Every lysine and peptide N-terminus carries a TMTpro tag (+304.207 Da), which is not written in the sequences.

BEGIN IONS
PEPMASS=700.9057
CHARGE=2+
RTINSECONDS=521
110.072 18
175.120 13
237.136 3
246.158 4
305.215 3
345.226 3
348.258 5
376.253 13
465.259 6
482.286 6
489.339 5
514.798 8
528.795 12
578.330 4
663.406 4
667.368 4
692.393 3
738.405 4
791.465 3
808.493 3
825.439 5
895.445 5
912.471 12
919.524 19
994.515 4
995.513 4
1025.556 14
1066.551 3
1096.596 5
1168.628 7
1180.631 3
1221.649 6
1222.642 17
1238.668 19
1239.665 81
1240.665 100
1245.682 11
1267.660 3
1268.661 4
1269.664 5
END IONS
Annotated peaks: 175.120 y_1, 246.158 y_2, 345.226 y_3, 482.286 y_4, 667.368 y_6, 738.405 y_7, 825.439 y_8, 912.471 y_9, 1025.556 y_10, 376.253 b_1, 489.339 b_2, 663.406 b_4, 791.465 b_6, 919.524 b_7, 528.795 b_8++, 578.330 b_9++, 465.259 y_4-NH3, 895.445 y_9-NH3, 348.258 a_1, 692.393 precursor-NH3++, 110.072 imm. H, 305.215 whole tag
Peptide: ALSSAGQHVAR
Chance of being right: 0.99
Modified residues: only the fixed ones
Matched intensity: 37%
Backbone bonds with an ion: 10 of 10
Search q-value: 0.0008
Observed mass: 1399.797 Da
Stretches of unproven order: none

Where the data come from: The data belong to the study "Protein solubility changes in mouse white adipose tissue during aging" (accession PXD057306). Derived from Mus musculus. Sample details: run type: fraction series; material: white adipose tissue; fraction: basic pH reverse phase fraction 26. enzyme=trypsin. MS2 spectra: HCD, acquired on Q Exactive HF.